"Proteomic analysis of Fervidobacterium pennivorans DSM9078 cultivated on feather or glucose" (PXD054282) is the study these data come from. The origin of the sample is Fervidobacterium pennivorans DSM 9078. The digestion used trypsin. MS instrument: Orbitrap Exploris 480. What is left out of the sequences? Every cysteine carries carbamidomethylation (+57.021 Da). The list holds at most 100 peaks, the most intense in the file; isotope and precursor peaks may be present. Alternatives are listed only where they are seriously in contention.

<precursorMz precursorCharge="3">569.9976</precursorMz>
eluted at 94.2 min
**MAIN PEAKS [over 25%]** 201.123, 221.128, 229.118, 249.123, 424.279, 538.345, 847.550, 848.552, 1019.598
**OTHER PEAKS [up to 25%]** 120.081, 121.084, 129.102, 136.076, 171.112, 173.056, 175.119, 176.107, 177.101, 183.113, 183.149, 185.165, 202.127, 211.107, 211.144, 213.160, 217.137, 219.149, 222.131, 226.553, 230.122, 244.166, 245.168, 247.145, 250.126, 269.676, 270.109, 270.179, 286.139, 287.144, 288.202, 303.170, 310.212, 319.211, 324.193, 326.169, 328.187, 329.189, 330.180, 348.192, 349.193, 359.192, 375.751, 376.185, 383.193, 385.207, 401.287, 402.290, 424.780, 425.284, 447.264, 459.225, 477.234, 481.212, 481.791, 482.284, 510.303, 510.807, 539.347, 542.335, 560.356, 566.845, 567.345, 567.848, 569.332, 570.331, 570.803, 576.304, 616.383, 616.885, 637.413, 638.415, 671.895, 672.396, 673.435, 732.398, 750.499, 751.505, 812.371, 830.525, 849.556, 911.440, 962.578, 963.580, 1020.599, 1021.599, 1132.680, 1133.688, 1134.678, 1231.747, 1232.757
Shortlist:
#1 TFVEVIGDPLVHLIR (99%)
Modified residues: none; Molecular formula: C80H130N20O21; Calculated monoisotopic mass: 1706.9719 Da; Intensity explained: 90%; Backbone bonds with an ion: 13 of 14; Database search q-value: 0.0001; Protein match: Chemotaxis protein CheA (Ferpe_0477, H9UAS3); Location: 401-415; Observed mass: 1706.971 Da; Residues whose order the peaks leave open: T1-F2
What each peak is:
ion	m/z
F immonium	120.081
F immonium 13C	121.084
int IG	171.112
int GD	173.056
y1	175.119
int PL-CO	183.149
int VI-CO	185.165
int VE-CO	201.123
int VE-CO 13C	202.127
int VE-H2O	211.107
int PL	211.144
int VI	213.160
int FV-CO	219.149
a2	221.128
a2 13C	222.131
int VE	229.118
int VE 13C	230.122
int FV	247.145
b2	249.123
b2 13C	250.126
y4++	269.676
int GDP	270.109
int VIG	270.179
int IGD	286.139
int IGD 13C	287.144
y2	288.202
int PLV	310.212
y5++	319.211
int DPL	326.169
int VEV	328.187
int VEV 13C	329.189
b3-H2O	330.180
b3	348.192
b3 13C	349.193
y6++	375.751
int FVE	376.185
int IGDP	383.193
int VIGD	385.207
y3	401.287
y3 13C	402.290
y7++	424.279
y7++ 13C	424.780
y7++ 13C2	425.284
b4-H2O	459.225
b4	477.234
y8++	481.791
y9++	510.303
y9++ 13C	510.807
y4	538.345
y4 13C	539.347
int PLVHL	560.356
y10++	566.845
y10++ 13C	567.345
y10++ 13C2	567.848
b5	576.304
y11++	616.383
y11++ 13C	616.885
y5	637.413
y5 13C	638.415
y12-H2O++	671.895
y12-H2O++ 13C	672.396
int PLVHLI	673.435
y6	750.499
y6 13C	751.505
y7-NH3	830.525
y7	847.550
y7 13C	848.552
y7 13C2	849.556
y8	962.578
y8 13C	963.580
y9	1019.598
y9 13C	1020.599
y9 13C2	1021.599
y10	1132.680
y10 13C	1133.688
y11	1231.747
y11 13C	1232.757